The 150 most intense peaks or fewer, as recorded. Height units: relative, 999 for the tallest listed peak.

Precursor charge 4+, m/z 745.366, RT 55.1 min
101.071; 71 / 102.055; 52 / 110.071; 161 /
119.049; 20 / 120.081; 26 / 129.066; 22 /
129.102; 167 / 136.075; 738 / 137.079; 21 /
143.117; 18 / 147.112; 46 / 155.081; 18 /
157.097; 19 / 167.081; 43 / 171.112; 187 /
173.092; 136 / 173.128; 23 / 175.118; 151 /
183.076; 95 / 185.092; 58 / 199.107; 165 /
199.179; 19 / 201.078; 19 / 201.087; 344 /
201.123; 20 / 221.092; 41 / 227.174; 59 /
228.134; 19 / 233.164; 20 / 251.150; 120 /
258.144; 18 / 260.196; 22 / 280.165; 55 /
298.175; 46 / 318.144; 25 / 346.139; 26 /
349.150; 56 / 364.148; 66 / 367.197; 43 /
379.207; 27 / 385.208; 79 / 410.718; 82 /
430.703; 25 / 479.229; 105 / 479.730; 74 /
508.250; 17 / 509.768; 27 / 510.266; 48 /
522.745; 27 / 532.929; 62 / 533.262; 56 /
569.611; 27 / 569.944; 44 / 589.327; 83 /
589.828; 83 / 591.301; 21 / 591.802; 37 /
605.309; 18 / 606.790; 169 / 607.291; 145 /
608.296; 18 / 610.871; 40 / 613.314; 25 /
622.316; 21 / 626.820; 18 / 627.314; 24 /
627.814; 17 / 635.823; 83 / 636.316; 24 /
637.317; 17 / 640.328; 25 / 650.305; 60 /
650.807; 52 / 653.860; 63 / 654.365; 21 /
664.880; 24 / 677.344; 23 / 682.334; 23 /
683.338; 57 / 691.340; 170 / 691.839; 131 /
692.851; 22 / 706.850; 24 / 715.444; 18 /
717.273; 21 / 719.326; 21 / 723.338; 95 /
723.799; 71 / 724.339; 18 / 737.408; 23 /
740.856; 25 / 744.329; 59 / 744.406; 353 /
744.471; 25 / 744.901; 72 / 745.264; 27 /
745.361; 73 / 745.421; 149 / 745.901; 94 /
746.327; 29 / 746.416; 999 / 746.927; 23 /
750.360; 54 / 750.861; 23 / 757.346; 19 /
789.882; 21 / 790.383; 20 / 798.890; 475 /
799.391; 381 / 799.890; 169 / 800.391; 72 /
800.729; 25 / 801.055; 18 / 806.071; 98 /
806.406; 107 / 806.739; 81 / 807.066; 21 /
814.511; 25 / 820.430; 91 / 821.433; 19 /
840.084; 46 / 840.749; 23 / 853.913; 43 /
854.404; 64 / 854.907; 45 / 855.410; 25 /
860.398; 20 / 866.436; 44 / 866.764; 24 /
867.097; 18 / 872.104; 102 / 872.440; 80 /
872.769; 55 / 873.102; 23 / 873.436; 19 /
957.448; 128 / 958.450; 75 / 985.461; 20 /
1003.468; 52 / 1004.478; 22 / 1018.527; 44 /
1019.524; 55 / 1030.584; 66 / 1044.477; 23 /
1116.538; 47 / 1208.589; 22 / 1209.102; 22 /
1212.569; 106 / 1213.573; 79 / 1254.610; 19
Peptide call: EAYPTPTKDLHQPSLSPASPHSQGFER isolated at M+1 - 90%
Formula: C131H197N37O43
Matched intensity: 61%
Bond coverage: 16 of 26
From protein: Oxysterol-binding protein-related protein 8 (OSBPL8, Q9BZF1)
Residues: 50-76
Species: Homo sapiens
Stretches of unproven order: E1-A2, P4-T5, P6-D9, L10-H11, P17-A18, S22-Q23, G24-E26
Ions assigned: y(1) = 175.118 | y(4) = 508.250 | y(6) = 723.338 | y(7) = 860.398 | y(7)^2+ = 430.703 | y(8) = 957.448 | y(8)^2+ = 479.229 | y(9) = 1044.477 | y(9)^2+ = 522.745 | y(11) = 1212.569 | y(11)^2+ = 606.790 | y(12)^2+ = 650.305 | y(13)^2+ = 706.850 | y(14)^2+ = 750.360 | y(15)^2+ = 798.890 | y(15)^3+ = 532.929 | y(22)^2+ = 1208.589 | y(22)^3+ = 806.071 | y(24)^3+ = 872.104 | b(2) = 201.087 | b(3) = 364.148 | b(9) = 1003.468 | b(11)^2+ = 627.314 | b(12)^2+ = 691.340 | y(15)-H2O^2+ = 789.882 | y(16)-H2O^2+ = 853.913 | y(16)-NH3^2+ = 854.404 | b(2)-H2O = 183.076 | b(3)-H2O = 346.139 | b(9)-H2O = 985.461 | b(12)-H2O^2+ = 682.334 | a(1) = 102.055 | a(2) = 173.092 | precursor-NH3^4+ = 740.856 | internal PS-CO = 157.097 | internal PS-H2O = 167.081 | internal PT-CO = 171.112 | internal SL-CO = 173.128 | internal PS = 185.092 | internal PT = 199.107 | internal SL = 201.123 | internal LH = 251.150 | internal PSL-H2O = 280.165 | internal PSL = 298.175 | internal LHQ = 379.207 | internal PSLS = 385.208 | internal PTPTKD = 640.328 | imm(Q) = 101.071 | imm(H) = 110.071 | imm(F) = 120.081 | imm(Y) = 136.075 | imm(Y) M+1 = 137.079 | y(8)^2+ M+1 = 479.730 | y(15)^3+ M+1 = 533.262 | y(11)^2+ M+1 = 607.291 | b(11)^2+ M+1 = 627.814 | y(12)^2+ M+1 = 650.807 | b(12)^2+ M+1 = 691.839 | y(6) M+1 = 724.339 | y(14)^2+ M+1 = 750.861 | y(15)-H2O^2+ M+1 = 790.383 | y(15)^2+ M+1 = 799.391 | y(15)^2+ M+2 = 799.890 | y(15)^2+ M+3 = 800.391 | y(22)^3+ M+1 = 806.406 | y(22)^3+ M+2 = 806.739 | y(16)-NH3^2+ M+1 = 854.907 | y(16)-NH3^2+ M+2 = 855.410 | y(24)^3+ M+1 = 872.440 | y(24)^3+ M+2 = 872.769 | y(24)^3+ M+3 = 873.102 | y(8) M+1 = 958.450 | b(9) M+1 = 1004.478 | y(11) M+1 = 1213.573

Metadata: Taxonomy: Homo sapiens. Sample details: method: strong cation exchange fractionation; extract: strong cation exchange peptide fraction; fraction: SCX fraction X. enzyme=trypsin. Ion dissociation was performed by HCD.